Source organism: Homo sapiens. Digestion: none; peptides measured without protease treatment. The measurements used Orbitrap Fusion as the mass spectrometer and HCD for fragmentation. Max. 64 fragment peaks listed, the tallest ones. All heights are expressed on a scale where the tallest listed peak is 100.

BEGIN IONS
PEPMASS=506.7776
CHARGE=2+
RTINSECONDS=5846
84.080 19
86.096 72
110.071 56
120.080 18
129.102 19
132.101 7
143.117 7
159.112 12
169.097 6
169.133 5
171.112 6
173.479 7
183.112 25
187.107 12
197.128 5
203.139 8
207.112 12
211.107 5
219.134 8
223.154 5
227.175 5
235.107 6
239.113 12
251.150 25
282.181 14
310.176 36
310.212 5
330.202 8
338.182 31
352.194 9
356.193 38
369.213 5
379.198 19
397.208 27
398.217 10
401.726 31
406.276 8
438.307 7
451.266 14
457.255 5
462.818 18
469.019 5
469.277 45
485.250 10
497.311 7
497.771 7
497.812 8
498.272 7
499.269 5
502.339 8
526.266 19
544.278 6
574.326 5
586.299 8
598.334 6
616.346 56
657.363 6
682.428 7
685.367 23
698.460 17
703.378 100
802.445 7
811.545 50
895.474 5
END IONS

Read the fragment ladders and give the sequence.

Precursor m/z = 506.7776, charge = 2+, neutral mass = 1011.541 Da.

y ladder (C-terminus first), start = water + proton (19.018):
y2 219.134: +200.116 = a gap, perhaps L/I + S, or T + V
y3 356.193: +137.059 = H
y4 469.277: +113.084 = L/I
y5 616.346: +147.069 = F
y6 703.378: +87.032 = S
y7 802.445: +99.067 = V
Final y -> MH+: 210.10 = an open gap

Take a proton (1.007) as the start and read the b series from the N-terminus:
b(n) 211.107: +210.100 = an open gap
b(n) 310.176: +99.069 = V
b(n) 397.208: +87.032 = S
b(n) 544.278: +147.070 = F
b(n) 657.363: +113.085 = L/I
b(n) 895.474: +238.111 = a gap, perhaps H + T
MH+ minus water minus the last b ion: 99.06 = V

From b 895.474, y 219.134 and the neutral mass: 101.05 = T

Partial sequence: [gap 210.100]VSFLHTV. Read L as L or I.

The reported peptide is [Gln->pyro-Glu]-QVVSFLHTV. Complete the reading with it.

[Gln->pyro-Glu]-QV weighs 210.100, for the gap of 210.100.
Total: 1011.539 Da calculated, 1011.541 Da from the precursor.

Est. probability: 0.99
Fragment annotation:
ion	m/z
y6+	703.378
Imm-L/I	86.096
y5+	616.346
Imm-H	110.071
y4+	469.277
y3+	356.193
b3+	310.176
y3-H2O+	338.182
y7++	401.726
b4+	397.208
a2+	183.112
int LH	251.150
y6-H2O+	685.367
b5-H2O+	526.266
b4-H2O+	379.198
Imm-F	120.080
a3+	282.181
y4-H2O+	451.266
int SF-CO	207.112
int HT	239.113
int VS	187.107
int VS-CO	159.112
int FLH	398.217
int SFLH	485.250
y6++	352.194
y2+	219.134
prec-H2O++ M+1	498.272
y7+	802.445
prec-H2O++	497.771
int VS-H2O	169.097
b6+	657.363
y5-H2O+	598.334
b5+	544.278
int SF	235.107
b2+	211.107
int FLHT	499.269
a4+	369.213
int LH-CO	223.154
b8+	895.474